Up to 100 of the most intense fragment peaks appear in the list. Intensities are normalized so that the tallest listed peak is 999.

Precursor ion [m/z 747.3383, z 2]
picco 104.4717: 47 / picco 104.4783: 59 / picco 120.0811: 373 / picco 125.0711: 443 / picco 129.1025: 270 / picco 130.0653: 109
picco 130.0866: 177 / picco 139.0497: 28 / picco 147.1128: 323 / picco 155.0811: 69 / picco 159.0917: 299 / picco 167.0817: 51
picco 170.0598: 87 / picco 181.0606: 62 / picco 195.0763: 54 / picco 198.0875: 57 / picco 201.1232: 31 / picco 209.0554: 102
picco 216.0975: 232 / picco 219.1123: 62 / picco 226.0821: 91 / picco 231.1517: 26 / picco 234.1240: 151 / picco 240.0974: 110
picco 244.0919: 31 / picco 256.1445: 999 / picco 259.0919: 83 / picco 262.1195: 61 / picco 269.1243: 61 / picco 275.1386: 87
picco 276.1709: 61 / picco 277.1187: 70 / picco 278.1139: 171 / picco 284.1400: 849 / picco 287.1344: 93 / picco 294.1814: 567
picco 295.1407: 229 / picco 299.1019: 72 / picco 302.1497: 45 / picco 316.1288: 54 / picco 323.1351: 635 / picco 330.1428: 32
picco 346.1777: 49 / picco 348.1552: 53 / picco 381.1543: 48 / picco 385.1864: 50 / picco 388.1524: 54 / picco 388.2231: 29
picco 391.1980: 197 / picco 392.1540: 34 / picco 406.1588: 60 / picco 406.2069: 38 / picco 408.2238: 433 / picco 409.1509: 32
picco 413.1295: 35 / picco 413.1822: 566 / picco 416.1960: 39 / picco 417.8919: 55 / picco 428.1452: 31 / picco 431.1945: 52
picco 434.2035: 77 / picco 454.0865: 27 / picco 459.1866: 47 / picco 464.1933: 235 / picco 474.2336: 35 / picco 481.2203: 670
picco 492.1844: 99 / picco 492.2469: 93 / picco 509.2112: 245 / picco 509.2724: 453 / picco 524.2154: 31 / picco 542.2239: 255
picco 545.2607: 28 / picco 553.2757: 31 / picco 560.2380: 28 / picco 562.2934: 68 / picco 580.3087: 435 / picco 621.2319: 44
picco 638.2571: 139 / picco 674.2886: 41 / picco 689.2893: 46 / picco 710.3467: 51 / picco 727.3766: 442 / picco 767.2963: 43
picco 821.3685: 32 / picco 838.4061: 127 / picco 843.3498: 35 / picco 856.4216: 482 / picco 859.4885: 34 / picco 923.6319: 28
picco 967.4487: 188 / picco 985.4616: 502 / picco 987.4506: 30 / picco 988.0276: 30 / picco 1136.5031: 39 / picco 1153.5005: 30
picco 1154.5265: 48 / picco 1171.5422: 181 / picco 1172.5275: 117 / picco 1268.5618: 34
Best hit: [Gln->pyro-Glu]-QNPWEEFATNFK
Probability correct: 99%
Competing matches: none found
Mods: cyclisation to pyroglutamate on the N-terminus
Formula: C70H92N16O21
Calculated mass: 1492.6623 Da
Mass error: -0.2 ppm
Bonds covered: 10 of 11
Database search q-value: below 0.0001
Neutral mass: 1492.662 Da
Order taken from the database: Q1-N2
Ion assignments: 120.0811 is imm(F), 129.1025 is y1-H2O, 130.0866 is y1-NH3, 147.1128 is y1, 159.0917 is imm(W), 198.0875 is a2, 209.0554 is b2-NH3, 216.0975 is internal TN, 219.1123 is internal FA, 226.0821 is b2, 234.1240 is internal NF-CO, 256.1445 is internal PW-CO, 259.0919 is internal EE, 262.1195 is internal NF, 269.1243 is internal ATN-H2O, 276.1709 is y2-H2O, 277.1187 is internal EF, 284.1400 is internal PW, 287.1344 is internal ATN, 294.1814 is y2, 295.1407 is a3, 316.1288 is internal WE, 323.1351 is b3, 330.1428 is internal EFA-H2O, 348.1552 is internal EFA, 388.1524 is internal EEF-H2O, 391.1980 is y3-NH3, 406.1588 is internal EEF, 408.2238 is y3, 413.1822 is internal PWE, 434.2035 is internal FATN, 481.2203 is a4, 492.1844 is b4-NH3, 492.2469 is y4-NH3, 509.2112 is b4, 509.2724 is y4, 542.2239 is internal PWEE, 562.2934 is y5-H2O, 580.3087 is y5, 621.2319 is b5-NH3, 638.2571 is b5, 689.2893 is internal PWEEF, 710.3467 is y6-NH3, 727.3766 is y6, 767.2963 is b6, 838.4061 is y7-H2O, 856.4216 is y7, 967.4487 is y8-H2O, 985.4616 is y8, 1171.5422 is y9

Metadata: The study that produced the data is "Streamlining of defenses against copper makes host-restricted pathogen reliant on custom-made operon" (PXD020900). Sampled organism(s): Bordetella bronchiseptica. Sample conditions: material: cells; medium: Stainer-Scholte medium. The protease here was trypsin. Instrument for these spectra: Q Exactive.